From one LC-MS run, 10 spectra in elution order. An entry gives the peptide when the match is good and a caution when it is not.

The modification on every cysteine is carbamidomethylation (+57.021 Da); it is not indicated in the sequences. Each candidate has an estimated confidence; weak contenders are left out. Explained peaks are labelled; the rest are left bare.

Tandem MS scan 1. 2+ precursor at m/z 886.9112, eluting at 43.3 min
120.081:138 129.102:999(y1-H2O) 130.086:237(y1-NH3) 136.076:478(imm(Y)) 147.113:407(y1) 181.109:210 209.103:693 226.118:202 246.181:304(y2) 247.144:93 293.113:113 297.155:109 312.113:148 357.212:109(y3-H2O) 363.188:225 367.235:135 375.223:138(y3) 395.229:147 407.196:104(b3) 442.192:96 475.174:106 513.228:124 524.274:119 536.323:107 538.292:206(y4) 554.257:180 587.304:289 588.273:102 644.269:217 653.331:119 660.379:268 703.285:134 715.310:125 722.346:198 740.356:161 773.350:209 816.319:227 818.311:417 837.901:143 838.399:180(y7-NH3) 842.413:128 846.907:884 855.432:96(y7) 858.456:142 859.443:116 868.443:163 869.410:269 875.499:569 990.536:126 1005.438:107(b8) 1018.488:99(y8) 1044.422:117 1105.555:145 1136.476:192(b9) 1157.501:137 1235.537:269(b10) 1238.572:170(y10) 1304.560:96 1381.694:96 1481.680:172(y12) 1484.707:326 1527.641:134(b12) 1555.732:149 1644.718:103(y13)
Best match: KYDQGYYSMVYEVK
Conf.: 99%
Alternative assignments: none in contention

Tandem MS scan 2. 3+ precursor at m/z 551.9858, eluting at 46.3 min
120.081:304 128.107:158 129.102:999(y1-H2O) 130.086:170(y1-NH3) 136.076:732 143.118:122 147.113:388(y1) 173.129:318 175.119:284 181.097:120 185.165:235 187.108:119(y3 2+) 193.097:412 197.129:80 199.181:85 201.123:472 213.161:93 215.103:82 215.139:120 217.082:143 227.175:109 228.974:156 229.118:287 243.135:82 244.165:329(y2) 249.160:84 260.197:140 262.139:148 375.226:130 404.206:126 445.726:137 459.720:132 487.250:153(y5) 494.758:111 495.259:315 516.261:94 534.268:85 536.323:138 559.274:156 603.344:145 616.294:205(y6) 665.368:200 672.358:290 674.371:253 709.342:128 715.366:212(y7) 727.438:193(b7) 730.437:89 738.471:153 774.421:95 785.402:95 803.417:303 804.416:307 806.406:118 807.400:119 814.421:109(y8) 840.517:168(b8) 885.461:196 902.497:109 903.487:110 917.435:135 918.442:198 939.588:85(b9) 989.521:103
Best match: KEIVGSLLVVEGGEPK
Conf.: 99%
Alternative assignments: none in contention

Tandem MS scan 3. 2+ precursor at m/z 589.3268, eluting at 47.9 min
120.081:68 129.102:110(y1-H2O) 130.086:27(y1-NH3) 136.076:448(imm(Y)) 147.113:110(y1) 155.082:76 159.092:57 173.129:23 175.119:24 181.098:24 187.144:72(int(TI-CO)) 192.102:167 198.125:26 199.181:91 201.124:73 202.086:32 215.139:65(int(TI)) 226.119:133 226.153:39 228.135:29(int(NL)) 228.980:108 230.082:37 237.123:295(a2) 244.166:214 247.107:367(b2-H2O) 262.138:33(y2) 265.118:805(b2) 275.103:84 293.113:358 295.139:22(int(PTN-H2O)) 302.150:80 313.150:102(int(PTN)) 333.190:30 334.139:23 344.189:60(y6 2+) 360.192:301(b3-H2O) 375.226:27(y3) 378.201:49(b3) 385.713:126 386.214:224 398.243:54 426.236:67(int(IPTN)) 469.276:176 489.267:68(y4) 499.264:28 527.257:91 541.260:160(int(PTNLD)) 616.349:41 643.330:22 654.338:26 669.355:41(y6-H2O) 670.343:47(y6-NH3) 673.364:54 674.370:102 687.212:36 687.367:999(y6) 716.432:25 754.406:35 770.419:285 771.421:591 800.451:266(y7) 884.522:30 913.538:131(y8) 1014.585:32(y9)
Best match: YTIIPTNLDK
Conf.: 99%
Alternative assignments: none in contention

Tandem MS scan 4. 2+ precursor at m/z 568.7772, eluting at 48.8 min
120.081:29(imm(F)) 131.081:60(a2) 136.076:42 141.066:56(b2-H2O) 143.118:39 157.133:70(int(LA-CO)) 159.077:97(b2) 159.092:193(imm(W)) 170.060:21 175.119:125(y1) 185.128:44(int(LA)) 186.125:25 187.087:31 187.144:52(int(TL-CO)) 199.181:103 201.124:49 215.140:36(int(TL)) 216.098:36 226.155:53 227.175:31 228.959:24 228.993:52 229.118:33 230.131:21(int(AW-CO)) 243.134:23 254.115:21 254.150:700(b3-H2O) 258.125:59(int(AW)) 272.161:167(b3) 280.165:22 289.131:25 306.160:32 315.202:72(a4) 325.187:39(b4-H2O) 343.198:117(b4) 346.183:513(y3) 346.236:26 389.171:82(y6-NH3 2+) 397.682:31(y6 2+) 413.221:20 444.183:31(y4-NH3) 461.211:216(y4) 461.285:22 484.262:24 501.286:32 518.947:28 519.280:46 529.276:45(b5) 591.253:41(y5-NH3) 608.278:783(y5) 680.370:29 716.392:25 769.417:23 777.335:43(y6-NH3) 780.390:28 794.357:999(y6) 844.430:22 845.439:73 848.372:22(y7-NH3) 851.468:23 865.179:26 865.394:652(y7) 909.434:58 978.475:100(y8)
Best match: GTLAWFDGNR
Conf.: 99%
Alternative assignments: none in contention

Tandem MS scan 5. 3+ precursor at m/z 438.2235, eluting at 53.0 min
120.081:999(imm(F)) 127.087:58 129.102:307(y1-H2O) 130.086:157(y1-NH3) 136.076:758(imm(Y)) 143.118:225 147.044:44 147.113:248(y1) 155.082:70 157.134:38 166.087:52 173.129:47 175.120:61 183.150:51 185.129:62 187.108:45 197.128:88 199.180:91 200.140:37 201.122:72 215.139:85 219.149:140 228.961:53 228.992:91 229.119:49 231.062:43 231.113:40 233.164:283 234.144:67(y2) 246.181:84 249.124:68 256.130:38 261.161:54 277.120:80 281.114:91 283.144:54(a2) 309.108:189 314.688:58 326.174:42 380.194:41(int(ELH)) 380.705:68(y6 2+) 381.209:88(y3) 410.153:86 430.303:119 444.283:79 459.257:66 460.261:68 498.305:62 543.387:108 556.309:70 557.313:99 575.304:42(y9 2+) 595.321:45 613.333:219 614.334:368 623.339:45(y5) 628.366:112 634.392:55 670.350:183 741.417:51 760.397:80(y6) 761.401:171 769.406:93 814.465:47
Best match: YFELHEIFSK
Conf.: 99%
Alternative assignments: none in contention

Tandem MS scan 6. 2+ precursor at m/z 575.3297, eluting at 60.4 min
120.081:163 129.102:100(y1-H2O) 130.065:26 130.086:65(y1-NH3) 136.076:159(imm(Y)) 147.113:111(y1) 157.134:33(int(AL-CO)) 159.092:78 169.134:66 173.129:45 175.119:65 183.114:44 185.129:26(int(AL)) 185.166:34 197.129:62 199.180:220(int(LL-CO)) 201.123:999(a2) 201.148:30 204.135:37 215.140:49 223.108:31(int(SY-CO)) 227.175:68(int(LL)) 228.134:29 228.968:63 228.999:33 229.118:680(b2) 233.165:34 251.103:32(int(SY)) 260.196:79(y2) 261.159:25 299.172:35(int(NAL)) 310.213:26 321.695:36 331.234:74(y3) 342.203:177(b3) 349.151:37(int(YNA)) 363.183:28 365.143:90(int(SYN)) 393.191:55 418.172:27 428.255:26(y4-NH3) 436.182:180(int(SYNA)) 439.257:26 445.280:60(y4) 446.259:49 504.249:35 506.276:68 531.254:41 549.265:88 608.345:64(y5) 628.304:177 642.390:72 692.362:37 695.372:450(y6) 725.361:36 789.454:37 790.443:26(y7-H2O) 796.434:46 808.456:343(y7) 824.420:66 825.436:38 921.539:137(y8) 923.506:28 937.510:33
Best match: DLLISYNALK
Conf.: 80%
Alternative assignments: DLLLSYNALK (prob. 20%)

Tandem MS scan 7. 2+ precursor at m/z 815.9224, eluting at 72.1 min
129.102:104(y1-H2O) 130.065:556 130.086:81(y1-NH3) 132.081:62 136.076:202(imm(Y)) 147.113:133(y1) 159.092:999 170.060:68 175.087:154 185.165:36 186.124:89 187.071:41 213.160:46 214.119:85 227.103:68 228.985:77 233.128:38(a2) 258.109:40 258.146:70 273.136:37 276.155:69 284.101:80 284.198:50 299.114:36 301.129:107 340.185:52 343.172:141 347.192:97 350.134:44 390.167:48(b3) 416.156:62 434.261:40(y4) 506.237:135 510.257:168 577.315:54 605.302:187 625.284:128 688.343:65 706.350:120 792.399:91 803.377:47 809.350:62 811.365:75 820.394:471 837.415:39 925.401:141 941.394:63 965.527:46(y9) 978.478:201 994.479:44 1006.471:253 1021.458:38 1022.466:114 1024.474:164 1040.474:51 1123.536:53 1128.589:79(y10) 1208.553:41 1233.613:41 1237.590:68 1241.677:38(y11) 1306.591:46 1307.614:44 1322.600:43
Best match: YPELYADFVVSSLK
Conf.: 90%
Alternative assignments: none in contention

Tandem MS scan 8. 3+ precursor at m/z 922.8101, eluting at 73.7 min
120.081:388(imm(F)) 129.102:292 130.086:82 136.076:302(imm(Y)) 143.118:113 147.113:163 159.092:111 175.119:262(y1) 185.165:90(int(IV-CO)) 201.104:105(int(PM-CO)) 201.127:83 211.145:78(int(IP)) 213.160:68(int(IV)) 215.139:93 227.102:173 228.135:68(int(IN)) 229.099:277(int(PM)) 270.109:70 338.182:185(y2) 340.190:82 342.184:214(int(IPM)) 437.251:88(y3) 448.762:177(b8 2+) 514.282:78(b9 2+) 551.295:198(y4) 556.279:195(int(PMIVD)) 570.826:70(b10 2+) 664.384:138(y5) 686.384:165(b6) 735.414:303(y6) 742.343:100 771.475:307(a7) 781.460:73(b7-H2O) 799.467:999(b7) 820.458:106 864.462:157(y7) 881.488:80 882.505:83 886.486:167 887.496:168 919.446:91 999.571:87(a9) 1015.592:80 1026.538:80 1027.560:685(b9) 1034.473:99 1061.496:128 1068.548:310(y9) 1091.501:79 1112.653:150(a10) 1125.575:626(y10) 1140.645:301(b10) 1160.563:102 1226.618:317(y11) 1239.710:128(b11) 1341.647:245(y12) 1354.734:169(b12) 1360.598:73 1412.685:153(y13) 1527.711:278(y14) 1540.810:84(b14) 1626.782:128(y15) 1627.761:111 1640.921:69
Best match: IREVTSIPMIVDADTGFGEAINVYR
Conf.: 99%
Alternative assignments: none in contention

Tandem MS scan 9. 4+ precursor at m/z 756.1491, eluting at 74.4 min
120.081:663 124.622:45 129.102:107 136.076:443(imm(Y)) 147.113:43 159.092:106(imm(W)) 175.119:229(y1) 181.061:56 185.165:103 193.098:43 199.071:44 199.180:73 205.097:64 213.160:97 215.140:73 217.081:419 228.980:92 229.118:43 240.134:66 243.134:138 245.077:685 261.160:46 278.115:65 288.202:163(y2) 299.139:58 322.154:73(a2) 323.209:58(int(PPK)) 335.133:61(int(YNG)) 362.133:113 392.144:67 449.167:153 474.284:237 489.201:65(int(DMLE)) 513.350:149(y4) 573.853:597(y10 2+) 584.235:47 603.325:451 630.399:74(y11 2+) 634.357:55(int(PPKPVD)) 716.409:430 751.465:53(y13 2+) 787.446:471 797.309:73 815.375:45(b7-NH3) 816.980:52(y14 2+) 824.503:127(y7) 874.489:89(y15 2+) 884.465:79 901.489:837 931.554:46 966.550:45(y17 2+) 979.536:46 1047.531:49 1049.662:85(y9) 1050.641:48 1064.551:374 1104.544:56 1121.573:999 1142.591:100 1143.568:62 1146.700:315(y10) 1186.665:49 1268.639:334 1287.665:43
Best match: WYNGPTLEEALDMLEIPPKPVDKPLR
Conf.: 90%
Alternative assignments: none in contention

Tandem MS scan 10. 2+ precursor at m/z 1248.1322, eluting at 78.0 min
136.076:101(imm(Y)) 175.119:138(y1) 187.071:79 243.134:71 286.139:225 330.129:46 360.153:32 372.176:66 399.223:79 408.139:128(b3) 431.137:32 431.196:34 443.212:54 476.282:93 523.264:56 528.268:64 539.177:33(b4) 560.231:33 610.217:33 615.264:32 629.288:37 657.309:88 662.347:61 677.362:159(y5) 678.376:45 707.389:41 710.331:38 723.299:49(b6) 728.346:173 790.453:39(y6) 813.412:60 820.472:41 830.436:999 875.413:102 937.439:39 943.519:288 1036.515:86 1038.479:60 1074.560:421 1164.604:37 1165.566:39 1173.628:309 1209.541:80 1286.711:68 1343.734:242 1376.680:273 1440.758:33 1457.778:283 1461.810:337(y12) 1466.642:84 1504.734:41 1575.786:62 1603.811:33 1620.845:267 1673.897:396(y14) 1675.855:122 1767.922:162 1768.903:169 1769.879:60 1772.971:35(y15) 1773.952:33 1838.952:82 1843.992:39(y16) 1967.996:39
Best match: YEDMIAVPDPQSFVIIPYLER
Conf.: 90%
Alternative assignments: none in contention
Likely interfering peptide: FPQNYSSLVEDADVLYVDIAQPDQTDIAIYNAR/3 at m/z 1248.61, with y4 523.264, y7 820.472, b8 937.439, b9 1036.515, y10 1164.604, y12 1376.680, b13 1466.642, y13 1504.734, y14 1575.786

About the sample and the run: Recorded for this sample: organism: Metallosphaera javensis and Candidatus Micrarchaeota ARM-1; material: whole cells; treatment: co-culture with symbiont ARM-1. Proteins were proteolysed with trypsin. MS2 spectra: HCD, acquired on Orbitrap Exploris 480.